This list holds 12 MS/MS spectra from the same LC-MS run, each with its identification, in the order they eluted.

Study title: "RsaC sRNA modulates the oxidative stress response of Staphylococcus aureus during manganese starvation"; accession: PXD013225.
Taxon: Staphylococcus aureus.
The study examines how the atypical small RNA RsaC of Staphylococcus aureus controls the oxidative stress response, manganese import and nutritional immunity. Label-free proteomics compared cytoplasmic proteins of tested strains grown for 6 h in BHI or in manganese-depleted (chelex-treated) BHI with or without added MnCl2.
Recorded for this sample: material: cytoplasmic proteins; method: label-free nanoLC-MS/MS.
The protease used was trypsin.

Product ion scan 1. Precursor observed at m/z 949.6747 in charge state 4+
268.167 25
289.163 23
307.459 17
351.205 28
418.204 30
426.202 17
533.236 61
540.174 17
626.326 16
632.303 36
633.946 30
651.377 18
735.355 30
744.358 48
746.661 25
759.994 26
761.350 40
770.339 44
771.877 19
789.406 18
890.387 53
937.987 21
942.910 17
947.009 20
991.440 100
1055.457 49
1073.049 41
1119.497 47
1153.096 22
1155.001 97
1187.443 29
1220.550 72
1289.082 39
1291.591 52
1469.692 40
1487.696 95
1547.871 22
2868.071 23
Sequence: GHDDDSSSKEEPAKEEAPAEQAPVATQTEEVDENR
Confidence in the match: 0.90
Theoretical neutral mass: 3794.6627 Da
Assignments:
268.167 25 internal-APV
289.163 23 y2
307.459 17 unassigned
351.205 28 unassigned
418.204 30 y3
426.202 17 internal-PAEQ
533.236 61 y4
540.174 17 b5
626.326 16 unassigned
632.303 36 y5
633.946 30 unassigned
651.377 18 unassigned
735.355 30 y13-H2O^2
744.358 48 y13^2
746.661 25 b21^3
759.994 26 unassigned
761.350 40 y6
770.339 44 b22^3
771.877 19 unassigned
789.406 18 unassigned
890.387 53 y7
937.987 21 unassigned
942.910 17 unassigned
947.009 20 unassigned
991.440 100 y8
1055.457 49 b20^2
1073.049 41 unassigned
1119.497 47 y9
1153.096 22 unassigned
1155.001 97 b22^2
1187.443 29 b11
1220.550 72 y10
1289.082 39 unassigned
1291.591 52 y11
1469.692 40 y13-H2O
1487.696 95 y13
1547.871 22 unassigned
2868.071 23 unassigned

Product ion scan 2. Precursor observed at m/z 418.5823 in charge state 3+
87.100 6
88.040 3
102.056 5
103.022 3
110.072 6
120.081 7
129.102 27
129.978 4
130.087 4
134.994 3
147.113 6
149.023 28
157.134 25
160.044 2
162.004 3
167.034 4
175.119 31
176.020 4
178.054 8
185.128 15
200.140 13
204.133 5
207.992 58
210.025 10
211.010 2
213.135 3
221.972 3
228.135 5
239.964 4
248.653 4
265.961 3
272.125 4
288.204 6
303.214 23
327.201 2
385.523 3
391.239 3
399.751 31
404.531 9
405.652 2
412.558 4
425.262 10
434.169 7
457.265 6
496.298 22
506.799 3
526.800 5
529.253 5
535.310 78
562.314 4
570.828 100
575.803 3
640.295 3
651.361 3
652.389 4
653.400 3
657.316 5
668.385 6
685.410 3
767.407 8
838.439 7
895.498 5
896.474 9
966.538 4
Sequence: IAGVDIPREKR
Confidence in the match: 0.99
Theoretical neutral mass: 1252.7252 Da
Assignments:
87.100 6 unassigned
88.040 3 Imm-D
102.056 5 Imm-E
103.022 3 unassigned
110.072 6 unassigned
120.081 7 unassigned
129.102 27 unassigned
129.978 4 unassigned
130.087 4 unassigned
134.994 3 unassigned
147.113 6 unassigned
149.023 28 unassigned
157.134 25 a2
160.044 2 unassigned
162.004 3 unassigned
167.034 4 unassigned
175.119 31 y1
176.020 4 unassigned
178.054 8 unassigned
185.128 15 b2
200.140 13 unassigned
204.133 5 unassigned
207.992 58 unassigned
210.025 10 unassigned
211.010 2 unassigned
213.135 3 unassigned
221.972 3 unassigned
228.135 5 internal-AGV
239.964 4 unassigned
248.653 4 unassigned
265.961 3 unassigned
272.125 4 internal-GVD
288.204 6 unassigned
303.214 23 y2
327.201 2 unassigned
385.523 3 unassigned
391.239 3 y6-NH3^2
399.751 31 y6^2
404.531 9 unassigned
405.652 2 unassigned
412.558 4 unassigned
425.262 10 unassigned
434.169 7 unassigned
457.265 6 y7^2
496.298 22 unassigned
506.799 3 y8^2
526.800 5 y9-NH3^2
529.253 5 unassigned
535.310 78 y9^2
562.314 4 y10-NH3^2
570.828 100 y10^2
575.803 3 unassigned
640.295 3 unassigned
651.361 3 unassigned
652.389 4 unassigned
653.400 3 unassigned
657.316 5 unassigned
668.385 6 y5-NH3
685.410 3 y5
767.407 8 unassigned
838.439 7 unassigned
895.498 5 unassigned
896.474 9 unassigned
966.538 4 unassigned

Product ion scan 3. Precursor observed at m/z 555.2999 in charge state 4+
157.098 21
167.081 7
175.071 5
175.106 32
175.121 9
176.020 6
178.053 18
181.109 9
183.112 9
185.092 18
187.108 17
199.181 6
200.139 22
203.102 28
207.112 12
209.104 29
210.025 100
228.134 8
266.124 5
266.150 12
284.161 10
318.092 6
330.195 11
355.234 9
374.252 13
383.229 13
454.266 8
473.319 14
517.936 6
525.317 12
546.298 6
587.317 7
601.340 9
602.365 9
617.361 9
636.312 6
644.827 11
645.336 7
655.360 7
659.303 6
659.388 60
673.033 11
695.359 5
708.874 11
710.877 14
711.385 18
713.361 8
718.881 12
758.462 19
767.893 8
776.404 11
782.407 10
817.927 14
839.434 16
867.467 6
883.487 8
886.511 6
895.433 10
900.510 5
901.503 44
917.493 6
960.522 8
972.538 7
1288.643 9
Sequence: TTPSVVAFKNGETQVGEVAKR
Confidence in the match: 0.90
Theoretical neutral mass: 2217.1753 Da
Assignments:
157.098 21 unassigned
167.081 7 unassigned
175.071 5 unassigned
175.106 32 a2
175.121 9 y1
176.020 6 unassigned
178.053 18 unassigned
181.109 9 unassigned
183.112 9 unassigned
185.092 18 b2-H2O
187.108 17 unassigned
199.181 6 unassigned
200.139 22 unassigned
203.102 28 b2
207.112 12 unassigned
209.104 29 unassigned
210.025 100 unassigned
228.134 8 unassigned
266.124 5 unassigned
266.150 12 internal-PSV-H2O
284.161 10 internal-PSV
318.092 6 unassigned
330.195 11 y6^2
355.234 9 unassigned
374.252 13 y3
383.229 13 internal-PSVV
454.266 8 internal-PSVVA
473.319 14 y4
517.936 6 unassigned
525.317 12 unassigned
546.298 6 unassigned
587.317 7 y11^2
601.340 9 internal-PSVVAF
602.365 9 y5
617.361 9 unassigned
636.312 6 unassigned
644.827 11 unassigned
645.336 7 unassigned
655.360 7 unassigned
659.303 6 unassigned
659.388 60 y6
673.033 11 unassigned
695.359 5 unassigned
708.874 11 unassigned
710.877 14 unassigned
711.385 18 unassigned
713.361 8 unassigned
718.881 12 unassigned
758.462 19 y7
767.893 8 unassigned
776.404 11 unassigned
782.407 10 unassigned
817.927 14 unassigned
839.434 16 unassigned
867.467 6 unassigned
883.487 8 unassigned
886.511 6 y8
895.433 10 unassigned
900.510 5 unassigned
901.503 44 unassigned
917.493 6 unassigned
960.522 8 unassigned
972.538 7 unassigned
1288.643 9 unassigned

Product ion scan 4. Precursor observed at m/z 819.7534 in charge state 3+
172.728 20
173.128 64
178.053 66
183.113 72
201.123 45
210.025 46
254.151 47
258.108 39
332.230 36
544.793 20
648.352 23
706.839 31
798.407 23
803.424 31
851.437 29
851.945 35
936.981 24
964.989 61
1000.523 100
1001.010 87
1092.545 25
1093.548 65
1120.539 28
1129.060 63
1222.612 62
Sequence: VTAGEAGGITQHIGAYQIENDGKK
Confidence in the match: 0.90
Theoretical neutral mass: 2456.2296 Da
Assignments:
172.728 20 unassigned
173.128 64 a2
178.053 66 unassigned
183.113 72 b2-H2O
201.123 45 b2
210.025 46 unassigned
254.151 47 b3-H2O
258.108 39 internal-AGE
332.230 36 y3
544.793 20 unassigned
648.352 23 unassigned
706.839 31 unassigned
798.407 23 unassigned
803.424 31 y7
851.437 29 y15^2
851.945 35 y15^2 isotope
936.981 24 unassigned
964.989 61 y18^2
1000.523 100 y19^2
1001.010 87 unassigned
1092.545 25 unassigned
1093.548 65 y21^2
1120.539 28 y22-NH3^2
1129.060 63 y22^2
1222.612 62 y11

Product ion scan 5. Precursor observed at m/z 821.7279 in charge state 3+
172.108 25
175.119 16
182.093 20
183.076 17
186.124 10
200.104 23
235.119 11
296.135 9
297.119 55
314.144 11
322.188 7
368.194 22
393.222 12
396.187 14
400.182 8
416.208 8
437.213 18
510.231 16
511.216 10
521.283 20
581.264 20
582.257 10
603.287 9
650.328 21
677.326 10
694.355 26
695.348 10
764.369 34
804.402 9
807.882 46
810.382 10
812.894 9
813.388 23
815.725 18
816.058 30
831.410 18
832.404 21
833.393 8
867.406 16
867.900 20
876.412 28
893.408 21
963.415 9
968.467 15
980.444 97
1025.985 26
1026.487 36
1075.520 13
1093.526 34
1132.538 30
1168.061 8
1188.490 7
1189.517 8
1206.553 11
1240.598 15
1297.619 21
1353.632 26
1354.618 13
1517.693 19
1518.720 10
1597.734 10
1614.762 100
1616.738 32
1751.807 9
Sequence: QANVDAIHPGYGFLSENEQFAR
Confidence in the match: 0.99
Theoretical neutral mass: 2462.1615 Da
Assignments:
172.108 25 a2
175.119 16 y1
182.093 20 b2-H2O
183.076 17 b2-NH3
186.124 10 unassigned
200.104 23 b2
235.119 11 internal-HP
296.135 9 b3-H2O
297.119 55 b3-NH3
314.144 11 b3
322.188 7 internal-AIH
368.194 22 unassigned
393.222 12 y3
396.187 14 b4-NH3
400.182 8 internal-ANVD
416.208 8 b8-H2O^2
437.213 18 internal-DAIH
510.231 16 b5-H2O
511.216 10 b5-NH3
521.283 20 y4
581.264 20 b6-H2O
582.257 10 b6-NH3
603.287 9 b12-H2O^2
650.328 21 y5
677.326 10 unassigned
694.355 26 b7-H2O
695.348 10 unassigned
764.369 34 y6
804.402 9 unassigned
807.882 46 y14^2
810.382 10 unassigned
812.894 9 unassigned
813.388 23 unassigned
815.725 18 prec-H2O^3
816.058 30 prec-NH3^3
831.410 18 b8-H2O
832.404 21 b8-NH3
833.393 8 unassigned
867.406 16 y15-H2O^2
867.900 20 y15-NH3^2
876.412 28 y15^2
893.408 21 y7
963.415 9 y8-NH3
968.467 15 y17^2
980.444 97 y8
1025.985 26 y18^2
1026.487 36 y18^2 isotope
1075.520 13 y19^2
1093.526 34 y9
1132.538 30 y20^2
1168.061 8 y21^2
1188.490 7 unassigned
1189.517 8 unassigned
1206.553 11 b12-NH3
1240.598 15 y10
1297.619 21 y11
1353.632 26 b13-NH3
1354.618 13 unassigned
1517.693 19 y13
1518.720 10 unassigned
1597.734 10 y14-NH3
1614.762 100 y14
1616.738 32 unassigned
1751.807 9 y15

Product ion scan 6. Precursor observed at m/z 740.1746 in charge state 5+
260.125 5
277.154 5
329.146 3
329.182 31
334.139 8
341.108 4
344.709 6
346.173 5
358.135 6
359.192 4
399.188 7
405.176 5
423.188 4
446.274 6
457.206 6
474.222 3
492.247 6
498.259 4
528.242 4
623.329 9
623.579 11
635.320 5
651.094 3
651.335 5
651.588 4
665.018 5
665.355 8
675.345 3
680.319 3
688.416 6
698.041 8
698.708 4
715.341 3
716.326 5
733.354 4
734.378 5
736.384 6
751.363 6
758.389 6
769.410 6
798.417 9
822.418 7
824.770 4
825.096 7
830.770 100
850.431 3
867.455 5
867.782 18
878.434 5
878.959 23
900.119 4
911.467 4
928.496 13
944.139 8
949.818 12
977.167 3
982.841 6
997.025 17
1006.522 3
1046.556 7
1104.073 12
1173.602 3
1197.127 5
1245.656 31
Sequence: SQIYSTAVDNQPSVDVHVLQGERPMAADNKTLGR
Confidence in the match: 0.99
Theoretical neutral mass: 3695.8326 Da
Assignments:
260.125 5 internal-STA
277.154 5 internal-IY
329.146 3 internal-VDN
329.182 31 b3
334.139 8 unassigned
341.108 4 unassigned
344.709 6 y6^2
346.173 5 unassigned
358.135 6 internal-DNQ
359.192 4 internal-STAV
399.188 7 internal-PSVD
405.176 5 unassigned
423.188 4 internal-YSTA
446.274 6 y4
457.206 6 internal-VDNQ
474.222 3 unassigned
492.247 6 b4
498.259 4 internal-PSVDV
528.242 4 unassigned
623.329 9 unassigned
623.579 11 unassigned
635.320 5 unassigned
651.094 3 unassigned
651.335 5 unassigned
651.588 4 unassigned
665.018 5 y18^3
665.355 8 y12^2
675.345 3 unassigned
680.319 3 b6
688.416 6 y6
698.041 8 y19^3
698.708 4 unassigned
715.341 3 unassigned
716.326 5 unassigned
733.354 4 b7-H2O
734.378 5 unassigned
736.384 6 y20^3
751.363 6 b7
758.389 6 y14^2
769.410 6 y21^3
798.417 9 y22^3
822.418 7 y15^2
824.770 4 unassigned
825.096 7 unassigned
830.770 100 y23^3
850.431 3 b8
867.455 5 unassigned
867.782 18 unassigned
878.434 5 unassigned
878.959 23 y16^2
900.119 4 unassigned
911.467 4 y25^3
928.496 13 y17^2
944.139 8 unassigned
949.818 12 y26^3
977.167 3 unassigned
982.841 6 y27^3
997.025 17 y18^2
1006.522 3 y28^3
1046.556 7 y19^2
1104.073 12 y20^2
1173.602 3 y11
1197.127 5 y22^2
1245.656 31 y23^2

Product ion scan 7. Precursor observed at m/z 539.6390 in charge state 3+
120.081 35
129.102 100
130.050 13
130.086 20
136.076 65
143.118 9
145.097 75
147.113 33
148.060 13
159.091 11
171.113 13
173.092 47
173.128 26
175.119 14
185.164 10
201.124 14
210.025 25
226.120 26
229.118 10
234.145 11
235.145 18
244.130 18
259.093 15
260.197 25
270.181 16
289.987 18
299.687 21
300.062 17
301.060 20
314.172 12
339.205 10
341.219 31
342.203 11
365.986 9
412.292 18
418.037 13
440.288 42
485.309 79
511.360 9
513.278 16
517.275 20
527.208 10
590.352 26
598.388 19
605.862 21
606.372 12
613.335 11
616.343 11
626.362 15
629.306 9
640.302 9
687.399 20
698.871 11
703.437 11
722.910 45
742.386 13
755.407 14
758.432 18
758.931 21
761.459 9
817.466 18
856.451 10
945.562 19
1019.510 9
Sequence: TAAYHKELLSDKIK
Confidence in the match: 0.99
Theoretical neutral mass: 1615.8934 Da
Assignments:
120.081 35 unassigned
129.102 100 y1-H2O
130.050 13 unassigned
130.086 20 y1-NH3
136.076 65 Imm-Y
143.118 9 unassigned
145.097 75 a2
147.113 33 y1
148.060 13 unassigned
159.091 11 unassigned
171.113 13 unassigned
173.092 47 b2
173.128 26 internal-LS-CO
175.119 14 unassigned
185.164 10 unassigned
201.124 14 internal-LS
210.025 25 unassigned
226.120 26 b3-H2O
229.118 10 unassigned
234.145 11 unassigned
235.145 18 unassigned
244.130 18 b3
259.093 15 unassigned
260.197 25 y2
270.181 16 unassigned
289.987 18 unassigned
299.687 21 unassigned
300.062 17 unassigned
301.060 20 unassigned
314.172 12 unassigned
339.205 10 unassigned
341.219 31 unassigned
342.203 11 unassigned
365.986 9 unassigned
412.292 18 unassigned
418.037 13 unassigned
440.288 42 unassigned
485.309 79 y4-H2O
511.360 9 unassigned
513.278 16 unassigned
517.275 20 unassigned
527.208 10 unassigned
590.352 26 y5
598.388 19 unassigned
605.862 21 y10^2
606.372 12 unassigned
613.335 11 unassigned
616.343 11 unassigned
626.362 15 unassigned
629.306 9 unassigned
640.302 9 unassigned
687.399 20 y11^2
698.871 11 unassigned
703.437 11 y6
722.910 45 y12^2
742.386 13 unassigned
755.407 14 unassigned
758.432 18 y13^2
758.931 21 y13^2 isotope
761.459 9 unassigned
817.466 18 unassigned
856.451 10 unassigned
945.562 19 y8
1019.510 9 unassigned

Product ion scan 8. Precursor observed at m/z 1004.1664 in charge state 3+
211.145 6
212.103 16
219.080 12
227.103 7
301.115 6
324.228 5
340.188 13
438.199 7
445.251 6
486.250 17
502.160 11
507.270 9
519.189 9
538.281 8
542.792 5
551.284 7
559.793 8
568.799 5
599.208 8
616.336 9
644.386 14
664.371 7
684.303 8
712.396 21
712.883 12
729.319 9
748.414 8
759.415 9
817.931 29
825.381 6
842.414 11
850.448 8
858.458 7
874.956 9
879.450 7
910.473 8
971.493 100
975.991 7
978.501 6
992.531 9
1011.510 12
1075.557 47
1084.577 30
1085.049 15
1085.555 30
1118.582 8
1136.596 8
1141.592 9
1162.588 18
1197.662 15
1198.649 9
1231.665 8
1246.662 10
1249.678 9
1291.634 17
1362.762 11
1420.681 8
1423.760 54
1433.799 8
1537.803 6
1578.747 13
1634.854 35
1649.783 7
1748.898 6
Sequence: SMADNPIIFAMANPNPEIIPDDAKAAGAR
Confidence in the match: 0.99
Theoretical neutral mass: 3009.4688 Da
Assignments:
211.145 6 internal-PI
212.103 16 internal-NP
219.080 12 b2
227.103 7 internal-PE
301.115 6 internal-ADN
324.228 5 internal-PII
340.188 13 internal-PEI
438.199 7 internal-PNPE
445.251 6 y5
486.250 17 y10^2
502.160 11 b5-NH3
507.270 9 unassigned
519.189 9 b5
538.281 8 unassigned
542.792 5 y11^2
551.284 7 internal-PNPEI
559.793 8 unassigned
568.799 5 unassigned
599.208 8 unassigned
616.336 9 unassigned
644.386 14 y7
664.371 7 internal-PNPEII
684.303 8 unassigned
712.396 21 unassigned
712.883 12 unassigned
729.319 9 b7
748.414 8 unassigned
759.415 9 y8
817.931 29 y16^2
825.381 6 b8-NH3
842.414 11 b8
850.448 8 unassigned
858.458 7 unassigned
874.956 9 y17^2
879.450 7 unassigned
910.473 8 y18^2
971.493 100 y10
975.991 7 y19^2
978.501 6 unassigned
992.531 9 unassigned
1011.510 12 y20^2
1075.557 47 unassigned
1084.577 30 y11
1085.049 15 y21^2
1085.555 30 y21^2 isotope
1118.582 8 unassigned
1136.596 8 unassigned
1141.592 9 y22^2
1162.588 18 unassigned
1197.662 15 y12
1198.649 9 unassigned
1231.665 8 unassigned
1246.662 10 y24^2
1249.678 9 unassigned
1291.634 17 unassigned
1362.762 11 unassigned
1420.681 8 unassigned
1423.760 54 y14
1433.799 8 unassigned
1537.803 6 y15
1578.747 13 unassigned
1634.854 35 y16
1649.783 7 unassigned
1748.898 6 y17
Probable second peptide in the scan: ALAAGGHAVMLGSLLAGTEESPGATEIFQGR [z=3] - 507.270 is y4; 748.414 is b9; 850.448 is y7; 879.450 is b10; 978.501 is y9; 992.531 is b11; 1075.557 is y10; 1136.596 is b13; 1162.588 is y11; 1249.678 is b14; 1291.634 is y12; 1362.762 is b15; 1420.681 is y13; 1433.799 is b16; 1578.747 is y15; 1649.783 is y16

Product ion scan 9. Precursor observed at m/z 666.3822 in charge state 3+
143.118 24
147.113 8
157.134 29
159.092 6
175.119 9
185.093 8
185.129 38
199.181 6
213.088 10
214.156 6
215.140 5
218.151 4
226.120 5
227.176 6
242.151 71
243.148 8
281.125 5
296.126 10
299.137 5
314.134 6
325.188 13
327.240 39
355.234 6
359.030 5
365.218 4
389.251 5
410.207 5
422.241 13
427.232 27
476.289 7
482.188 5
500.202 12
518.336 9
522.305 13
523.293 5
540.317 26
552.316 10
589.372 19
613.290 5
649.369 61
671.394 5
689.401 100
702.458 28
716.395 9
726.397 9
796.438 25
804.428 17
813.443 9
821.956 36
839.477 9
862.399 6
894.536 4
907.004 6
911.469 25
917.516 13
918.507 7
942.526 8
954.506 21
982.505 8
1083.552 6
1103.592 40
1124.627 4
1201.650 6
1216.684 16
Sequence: IAGIPSNKIWLDPGIGFAK
Confidence in the match: 0.99
Theoretical neutral mass: 1996.1146 Da
Assignments:
143.118 24 unassigned
147.113 8 y1
157.134 29 a2
159.092 6 Imm-W
175.119 9 unassigned
185.093 8 internal-PS
185.129 38 b2
199.181 6 unassigned
213.088 10 internal-DP
214.156 6 a3
215.140 5 unassigned
218.151 4 y2
226.120 5 unassigned
227.176 6 unassigned
242.151 71 b3
243.148 8 internal-NK
281.125 5 internal-PSN-H2O
296.126 10 unassigned
299.137 5 internal-PSN
314.134 6 unassigned
325.188 13 internal-PGIG
327.240 39 a4
355.234 6 b4
359.030 5 unassigned
365.218 4 y3
389.251 5 unassigned
410.207 5 unassigned
422.241 13 y4
427.232 27 internal-PSNK
476.289 7 unassigned
482.188 5 unassigned
500.202 12 unassigned
518.336 9 unassigned
522.305 13 unassigned
523.293 5 unassigned
540.317 26 internal-PSNKI
552.316 10 unassigned
589.372 19 unassigned
613.290 5 unassigned
649.369 61 unassigned
671.394 5 unassigned
689.401 100 y7
702.458 28 unassigned
716.395 9 unassigned
726.397 9 internal-PSNKIW
796.438 25 unassigned
804.428 17 y8
813.443 9 y15-NH3^2
821.956 36 y15^2
839.477 9 unassigned
862.399 6 unassigned
894.536 4 b9
907.004 6 y17^2
911.469 25 unassigned
917.516 13 y9
918.507 7 unassigned
942.526 8 y18^2
954.506 21 unassigned
982.505 8 unassigned
1083.552 6 unassigned
1103.592 40 y10
1124.627 4 unassigned
1201.650 6 unassigned
1216.684 16 y11
Probable second peptide in the scan: ALKYIIPDTADFPYTIR [z=3] - 175.119 is y1; 389.251 is y3; 476.289 is b4; 552.316 is y4; 589.372 is b5; 649.369 is y5; 702.458 is b6; 796.438 is y6; 911.469 is y7; 982.505 is y8; 1083.552 is y9; 1201.650 is b11

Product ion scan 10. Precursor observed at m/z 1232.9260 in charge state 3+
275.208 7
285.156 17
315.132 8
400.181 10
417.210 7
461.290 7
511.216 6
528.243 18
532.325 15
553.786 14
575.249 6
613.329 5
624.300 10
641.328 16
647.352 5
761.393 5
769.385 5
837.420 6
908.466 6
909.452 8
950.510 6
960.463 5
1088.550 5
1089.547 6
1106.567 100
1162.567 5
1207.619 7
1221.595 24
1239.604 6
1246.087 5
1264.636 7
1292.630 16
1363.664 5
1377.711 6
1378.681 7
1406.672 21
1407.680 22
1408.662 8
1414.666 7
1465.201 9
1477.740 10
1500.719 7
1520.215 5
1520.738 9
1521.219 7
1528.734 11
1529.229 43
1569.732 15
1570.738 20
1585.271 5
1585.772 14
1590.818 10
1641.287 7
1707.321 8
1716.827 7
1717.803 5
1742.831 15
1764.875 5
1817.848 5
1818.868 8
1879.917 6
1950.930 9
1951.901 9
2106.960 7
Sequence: NVADQIGATTHVGNVLSSDTFYNADPTFNDAWKK
Confidence in the match: 0.99
Theoretical neutral mass: 3695.7492 Da
Assignments:
275.208 7 y2
285.156 17 b3
315.132 8 internal-ADQ
400.181 10 b4
417.210 7 unassigned
461.290 7 y3
511.216 6 b5-NH3
528.243 18 b5
532.325 15 y4
553.786 14 y9^2
575.249 6 internal-PTFND
613.329 5 a6
624.300 10 b6-NH3
641.328 16 b6
647.352 5 y5
761.393 5 y6
769.385 5 b8
837.420 6 unassigned
908.466 6 y7
909.452 8 unassigned
950.510 6 unassigned
960.463 5 unassigned
1088.550 5 y9-H2O
1089.547 6 y9-NH3
1106.567 100 y9
1162.567 5 unassigned
1207.619 7 b12
1221.595 24 y10
1239.604 6 unassigned
1246.087 5 unassigned
1264.636 7 b13
1292.630 16 y11
1363.664 5 y24^2
1377.711 6 unassigned
1378.681 7 b14
1406.672 21 y12
1407.680 22 y12 isotope
1408.662 8 unassigned
1414.666 7 unassigned
1465.201 9 unassigned
1477.740 10 b15
1500.719 7 unassigned
1520.215 5 y28-NH3^2
1520.738 9 unassigned
1521.219 7 unassigned
1528.734 11 y28^2
1529.229 43 unassigned
1569.732 15 y13
1570.738 20 y13 isotope
1585.271 5 y29^2
1585.772 14 y29^2 isotope
1590.818 10 b16
1641.287 7 unassigned
1707.321 8 unassigned
1716.827 7 unassigned
1717.803 5 unassigned
1742.831 15 unassigned
1764.875 5 b18
1817.848 5 y15
1818.868 8 unassigned
1879.917 6 b19
1950.930 9 unassigned
1951.901 9 unassigned
2106.960 7 y18

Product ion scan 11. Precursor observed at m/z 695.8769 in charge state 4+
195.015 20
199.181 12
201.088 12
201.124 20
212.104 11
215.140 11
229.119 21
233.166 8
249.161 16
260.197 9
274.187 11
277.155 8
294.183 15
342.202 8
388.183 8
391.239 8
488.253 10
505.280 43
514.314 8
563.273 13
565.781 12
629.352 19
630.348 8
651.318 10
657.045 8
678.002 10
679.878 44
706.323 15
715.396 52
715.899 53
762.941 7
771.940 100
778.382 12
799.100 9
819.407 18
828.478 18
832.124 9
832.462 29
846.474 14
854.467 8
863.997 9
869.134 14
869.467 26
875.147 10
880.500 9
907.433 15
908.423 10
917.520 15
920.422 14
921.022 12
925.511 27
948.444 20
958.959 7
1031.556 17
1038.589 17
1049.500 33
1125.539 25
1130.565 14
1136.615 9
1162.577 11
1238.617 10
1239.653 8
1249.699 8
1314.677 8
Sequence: SAQTYNFKNAIIATGSRPIEIPNFK
Confidence in the match: 0.99
Theoretical neutral mass: 2779.4657 Da
Assignments:
195.015 20 unassigned
199.181 12 unassigned
201.088 12 unassigned
201.124 20 unassigned
212.104 11 unassigned
215.140 11 unassigned
229.119 21 unassigned
233.166 8 unassigned
249.161 16 unassigned
260.197 9 unassigned
274.187 11 unassigned
277.155 8 y2-NH3
294.183 15 y2
342.202 8 unassigned
388.183 8 b4
391.239 8 unassigned
488.253 10 y4-NH3
505.280 43 y4
514.314 8 unassigned
563.273 13 b10^2
565.781 12 unassigned
629.352 19 y11^2
630.348 8 unassigned
651.318 10 unassigned
657.045 8 y18^3
678.002 10 unassigned
679.878 44 y12^2
706.323 15 unassigned
715.396 52 y13^2
715.899 53 y13^2 isotope
762.941 7 y14-H2O^2
771.940 100 y14^2
778.382 12 unassigned
799.100 9 unassigned
819.407 18 unassigned
828.478 18 y15^2
832.124 9 y22^3
832.462 29 unassigned
846.474 14 unassigned
854.467 8 unassigned
863.997 9 y16^2
869.134 14 unassigned
869.467 26 unassigned
875.147 10 unassigned
880.500 9 unassigned
907.433 15 unassigned
908.423 10 unassigned
917.520 15 unassigned
920.422 14 unassigned
921.022 12 y17^2
925.511 27 unassigned
948.444 20 unassigned
958.959 7 unassigned
1031.556 17 unassigned
1038.589 17 unassigned
1049.500 33 unassigned
1125.539 25 b10
1130.565 14 unassigned
1136.615 9 unassigned
1162.577 11 unassigned
1238.617 10 b11
1239.653 8 unassigned
1249.699 8 unassigned
1314.677 8 unassigned

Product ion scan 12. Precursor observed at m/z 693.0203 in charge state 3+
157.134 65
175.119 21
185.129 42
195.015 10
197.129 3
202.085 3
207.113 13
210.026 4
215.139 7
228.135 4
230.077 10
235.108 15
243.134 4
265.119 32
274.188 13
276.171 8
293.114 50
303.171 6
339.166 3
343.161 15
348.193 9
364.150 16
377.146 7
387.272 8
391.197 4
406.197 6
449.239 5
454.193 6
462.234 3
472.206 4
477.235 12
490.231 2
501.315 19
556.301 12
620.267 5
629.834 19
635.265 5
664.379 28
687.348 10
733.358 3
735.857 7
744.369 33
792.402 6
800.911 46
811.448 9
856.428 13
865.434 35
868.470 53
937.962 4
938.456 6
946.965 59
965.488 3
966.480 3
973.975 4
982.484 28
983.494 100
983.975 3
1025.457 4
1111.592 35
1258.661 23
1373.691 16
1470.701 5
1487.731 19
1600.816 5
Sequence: LAYEINDFKDGFYNIVR
Confidence in the match: 0.99
Theoretical neutral mass: 2076.0316 Da
Assignments:
157.134 65 a2
175.119 21 y1
185.129 42 b2
195.015 10 unassigned
197.129 3 unassigned
202.085 3 unassigned
207.113 13 internal-AY-CO
210.026 4 unassigned
215.139 7 internal-EI-CO
228.135 4 internal-IN
230.077 10 internal-ND
235.108 15 internal-AY
243.134 4 internal-EI
265.119 32 internal-YE-CO
274.188 13 y2
276.171 8 internal-FK
293.114 50 internal-YE
303.171 6 unassigned
339.166 3 unassigned
343.161 15 internal-IND
348.193 9 b3
364.150 16 internal-AYE
377.146 7 internal-NDF
387.272 8 y3
391.197 4 internal-DFK
406.197 6 internal-YEI
449.239 5 a4
454.193 6 unassigned
462.234 3 unassigned
472.206 4 internal-EIND
477.235 12 b4
490.231 2 internal-INDF
501.315 19 y4
556.301 12 y9^2
620.267 5 unassigned
629.834 19 y10^2
635.265 5 unassigned
664.379 28 y5
687.348 10 y11^2
733.358 3 unassigned
735.857 7 y12-NH3^2
744.369 33 y12^2
792.402 6 y13-NH3^2
800.911 46 y13^2
811.448 9 y6
856.428 13 y14-H2O^2
865.434 35 y14^2
868.470 53 y7
937.962 4 y15-H2O^2
938.456 6 y15-NH3^2
946.965 59 y15^2
965.488 3 y8-H2O
966.480 3 unassigned
973.975 4 y16-NH3^2
982.484 28 y16^2
983.494 100 y8
983.975 3 unassigned
1025.457 4 unassigned
1111.592 35 y9
1258.661 23 y10
1373.691 16 y11
1470.701 5 y12-NH3
1487.731 19 y12
1600.816 5 y13